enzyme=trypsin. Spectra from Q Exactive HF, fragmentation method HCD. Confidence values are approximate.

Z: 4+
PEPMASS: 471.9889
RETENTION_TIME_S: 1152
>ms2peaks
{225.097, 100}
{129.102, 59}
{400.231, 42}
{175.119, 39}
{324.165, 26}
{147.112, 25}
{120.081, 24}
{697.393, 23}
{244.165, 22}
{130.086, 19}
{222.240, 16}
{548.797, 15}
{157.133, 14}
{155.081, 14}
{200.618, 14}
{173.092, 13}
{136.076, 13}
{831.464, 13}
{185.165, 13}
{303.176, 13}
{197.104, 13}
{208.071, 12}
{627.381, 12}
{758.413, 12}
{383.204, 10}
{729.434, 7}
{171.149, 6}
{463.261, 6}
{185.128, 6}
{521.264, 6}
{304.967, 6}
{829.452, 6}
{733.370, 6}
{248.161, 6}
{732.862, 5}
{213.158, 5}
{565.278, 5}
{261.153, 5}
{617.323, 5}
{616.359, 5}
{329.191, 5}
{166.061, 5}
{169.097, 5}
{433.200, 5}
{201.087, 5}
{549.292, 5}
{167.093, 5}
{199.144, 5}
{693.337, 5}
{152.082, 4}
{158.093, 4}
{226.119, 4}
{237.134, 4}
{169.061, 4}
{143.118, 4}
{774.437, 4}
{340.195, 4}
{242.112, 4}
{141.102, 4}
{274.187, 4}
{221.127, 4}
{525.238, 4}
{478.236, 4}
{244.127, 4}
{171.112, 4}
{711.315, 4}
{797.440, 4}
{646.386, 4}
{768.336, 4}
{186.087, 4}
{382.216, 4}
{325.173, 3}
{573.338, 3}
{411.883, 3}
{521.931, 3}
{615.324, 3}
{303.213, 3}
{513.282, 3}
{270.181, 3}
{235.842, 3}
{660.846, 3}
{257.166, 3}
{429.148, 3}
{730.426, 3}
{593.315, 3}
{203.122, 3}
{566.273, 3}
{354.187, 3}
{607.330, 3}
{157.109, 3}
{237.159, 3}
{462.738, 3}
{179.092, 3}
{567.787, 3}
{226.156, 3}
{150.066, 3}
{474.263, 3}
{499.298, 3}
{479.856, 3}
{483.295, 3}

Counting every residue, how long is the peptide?
A total of 19 residues.

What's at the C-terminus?
R, that is, arginine.

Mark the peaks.
| m/z | ion |
|---|---|
| 175.119 | y1 +R |
| 303.176 | y3 +AG |
| 400.231 | y4 +P |
| 200.618 | y4++ |
| 257.166 | y5++ +I |
| 697.393 | y7 +PS |
| 513.282 | y10++ +GRD |
| 548.797 | y11++ +A |
| 617.323 | y12++ +H |
| 411.883 | y12+++ |
| 660.846 | y13++ +S |
| 732.862 | y15++ +GS |
| 521.264 | y16+++ +P |
| 225.097 | b2 +SH |
| 324.165 | b3 +V |
| 478.236 | b5 +PG |
| 565.278 | b6 +S |
| 157.109 | y1-H2O |
| 158.093 | y1-NH3 |
| 382.216 | y4-H2O |
| 383.204 | y4-NH3 |
| 340.195 | y7-H2O++ |
| 197.104 | a2 |
| 226.119 | PAG internal |
| 242.112 | PGS internal |
| 733.370 | y15++ M+1 |

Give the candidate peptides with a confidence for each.
SHVPGSSHAGRDPSIPAGR
Estimated probability: 99%